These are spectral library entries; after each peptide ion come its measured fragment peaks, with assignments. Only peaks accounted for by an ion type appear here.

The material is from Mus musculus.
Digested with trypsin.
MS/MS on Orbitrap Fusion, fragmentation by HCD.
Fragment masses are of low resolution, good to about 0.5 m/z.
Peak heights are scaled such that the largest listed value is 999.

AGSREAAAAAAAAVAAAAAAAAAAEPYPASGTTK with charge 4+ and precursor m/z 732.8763
129.08	225	b2
136.07	283	Y immonium
393.37	357	b9++
428.78	868	b10++
461.40	230	y9++
464.42	999	b11++
499.64	794	b12++
535.43	599	b13++
584.98	417	b14++
620.49	411	b15++
656.02	226	b16++
661.42	504	y7
714.42	198	b8
785.40	214	b9
798.02	173	b20++
824.64	180	b21-H2O++
856.46	221	b10
921.47	994	y9
922.46	499	y9 iso1
1050.47	256	y10
1121.55	290	y11
1122.56	199	y11 iso1
1192.66	207	y12
Conf.: secure, 99%

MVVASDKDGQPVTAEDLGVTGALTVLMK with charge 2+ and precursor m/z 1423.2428
129.09	280	y1-H2O
231.18	317	b2
278.27	217	y2
330.20	213	b3
391.27	473	y3
490.24	335	y4
591.29	390	y5
704.41	216	y6
828.38	228	b8-H2O
832.40	235	y8
846.41	364	b8
907.75	239	b18++ or y18++
933.62	598	y9
934.57	281	y9 iso1
1031.55	999	b10
1122.20	378	y22++
1227.47	274	b12
1308.34	218	y26++
Conf.: secure, 99%